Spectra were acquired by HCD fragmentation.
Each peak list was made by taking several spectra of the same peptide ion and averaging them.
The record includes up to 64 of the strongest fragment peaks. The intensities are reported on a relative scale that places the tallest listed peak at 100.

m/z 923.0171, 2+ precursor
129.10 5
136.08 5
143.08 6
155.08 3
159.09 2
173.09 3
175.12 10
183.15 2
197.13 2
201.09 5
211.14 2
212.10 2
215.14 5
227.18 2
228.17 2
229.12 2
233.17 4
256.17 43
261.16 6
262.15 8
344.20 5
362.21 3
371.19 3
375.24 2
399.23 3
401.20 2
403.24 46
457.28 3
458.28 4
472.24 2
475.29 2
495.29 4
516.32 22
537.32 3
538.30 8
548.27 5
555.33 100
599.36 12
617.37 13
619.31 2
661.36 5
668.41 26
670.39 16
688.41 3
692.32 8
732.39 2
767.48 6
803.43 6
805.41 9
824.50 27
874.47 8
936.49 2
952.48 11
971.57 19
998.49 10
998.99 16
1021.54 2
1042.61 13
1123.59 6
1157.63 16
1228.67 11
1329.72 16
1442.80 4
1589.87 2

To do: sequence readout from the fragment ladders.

The precursor at m/z 923.0171 with charge 2+ has a neutral mass of 1844.020 Da.

y ladder from the C-terminus, baseline water + proton = 19.018:
y1 175.12: +156.10 = R
y2 262.15: +87.03 = S
y4 458.28: +196.13 = a gap that fits P + V (order open)
y5 555.33: +97.05 = P
y6 668.41: +113.08 = L/I
y7 767.48: +99.07 = V
y8 824.50: +57.02 = G
y9 971.57: +147.07 = F
y10 1042.61: +71.04 = A
y11 1157.63: +115.02 = D
y12 1228.67: +71.04 = A
y13 1329.72: +101.05 = T
y14 1442.80: +113.08 = L/I
y15 1589.87: +147.07 = F
Delta mass, final y ion to intact peptide (MH+): 255.16 = a gap that fits R + V (order open)

b series, N-terminal end first, starting from the mass of a proton (1.007):
b 143.08: +142.07 = maybe A + A
b 256.17: +113.09 = L/I
b 403.24: +147.07 = F
b 516.32: +113.08 = L/I
b 617.37: +101.05 = T
b 688.41: +71.04 = A
b 803.43: +115.02 = D
b 874.47: +71.04 = A
b 1021.54: +147.07 = F

Sequence with mass gaps: {142.07}LFLTADAFGVLP{196.13}SR. Mass does not tell L from I, so L stands for either.

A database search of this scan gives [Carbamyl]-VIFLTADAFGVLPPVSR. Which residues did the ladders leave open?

The gap of 142.07 is [Carbamyl]-V, calculated 142.074.
The gap of 196.13 is PV, calculated 196.121.
The peptide's calculated mass is 1844.020 Da.

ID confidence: very high
Ions assigned: y(1) +R at 175.12; y(2) +S at 262.15; y(4) +PV at 458.28; y(5) +P at 555.33; y(6) +L at 668.41; y(7) +V at 767.48; y(8) +G at 824.50; y(9) +F at 971.57; y(10) +A at 1042.61; y(11) +D at 1157.63; y(12) +A at 1228.67; y(13) +T at 1329.72; y(14) +L at 1442.80; y(15) +F at 1589.87; b(1) +[Carbamyl]-V at 143.08; b(2) +I at 256.17; b(3) +F at 403.24; b(4) +L at 516.32; b(5) +T at 617.37; b(6) +A at 688.41; b(7) +D at 803.43; b(8) +A at 874.47; b(9) +F at 1021.54; y(3)-NH3 at 344.20; y(5)-H2O at 537.32; y(5)-NH3 at 538.30; b(5)-H2O at 599.36; b(6)-H2O at 670.39; a(2) at 228.17; a(3) at 375.24; internal-TA-H2O at 155.08; internal-TA at 173.09; internal-LP-CO at 183.15; internal-PV at 197.13; internal-LP at 211.14; internal-LT at 215.14; internal-IF-CO at 233.17; internal-IF at 261.16; internal-FLT at 362.21; internal-LTAD at 401.20; internal-IFLT at 475.29